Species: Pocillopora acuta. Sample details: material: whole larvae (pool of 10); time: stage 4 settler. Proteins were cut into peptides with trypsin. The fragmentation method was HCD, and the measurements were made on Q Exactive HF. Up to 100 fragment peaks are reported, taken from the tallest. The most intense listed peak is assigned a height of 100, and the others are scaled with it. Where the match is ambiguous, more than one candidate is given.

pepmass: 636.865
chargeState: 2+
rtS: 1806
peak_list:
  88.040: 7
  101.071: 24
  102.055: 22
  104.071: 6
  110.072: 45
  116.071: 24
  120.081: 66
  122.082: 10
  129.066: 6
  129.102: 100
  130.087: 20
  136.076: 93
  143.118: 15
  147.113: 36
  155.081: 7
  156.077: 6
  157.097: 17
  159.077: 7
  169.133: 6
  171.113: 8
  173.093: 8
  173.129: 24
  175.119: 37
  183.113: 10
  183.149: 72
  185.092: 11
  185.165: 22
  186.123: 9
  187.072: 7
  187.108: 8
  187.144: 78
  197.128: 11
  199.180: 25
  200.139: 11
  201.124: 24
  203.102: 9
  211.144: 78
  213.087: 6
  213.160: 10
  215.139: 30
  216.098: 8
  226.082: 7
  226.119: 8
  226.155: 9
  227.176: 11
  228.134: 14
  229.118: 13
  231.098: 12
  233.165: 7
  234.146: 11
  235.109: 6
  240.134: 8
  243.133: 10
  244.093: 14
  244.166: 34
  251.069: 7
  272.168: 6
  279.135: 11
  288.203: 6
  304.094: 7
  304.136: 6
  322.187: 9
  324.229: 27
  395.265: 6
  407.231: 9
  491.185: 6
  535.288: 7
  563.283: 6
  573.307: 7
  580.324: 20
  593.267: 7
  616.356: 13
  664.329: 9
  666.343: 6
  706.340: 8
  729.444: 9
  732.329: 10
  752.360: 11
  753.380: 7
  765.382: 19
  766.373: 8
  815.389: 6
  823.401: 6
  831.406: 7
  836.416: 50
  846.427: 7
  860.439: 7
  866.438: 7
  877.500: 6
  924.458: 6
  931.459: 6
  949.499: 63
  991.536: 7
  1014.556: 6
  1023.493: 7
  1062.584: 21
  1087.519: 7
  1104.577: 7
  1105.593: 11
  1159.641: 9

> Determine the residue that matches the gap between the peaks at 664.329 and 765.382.
The gap amounts to 101.053; the matching residue is threonine (T) at residue mass 101.048.

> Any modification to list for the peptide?
No, there is none to report.

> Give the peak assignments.
147.11 y1+
244.17 y2+
407.23 y3+
535.29 y4+
664.33 y5+
765.38 y6+
836.42 y7+
949.50 y8+
1062.58 y9+
1159.64 y10+
580.32 y10++
211.14 b2+
324.23 b3+
129.10 y1-H2O+
130.09 y1-NH3+
226.16 y2-H2O+
183.15 a2+
395.27 internal-PIIA
101.07 imm Q
102.06 imm E
136.08 imm Y

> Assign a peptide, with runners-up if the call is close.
{"IPIIATEQYPK": "99%"}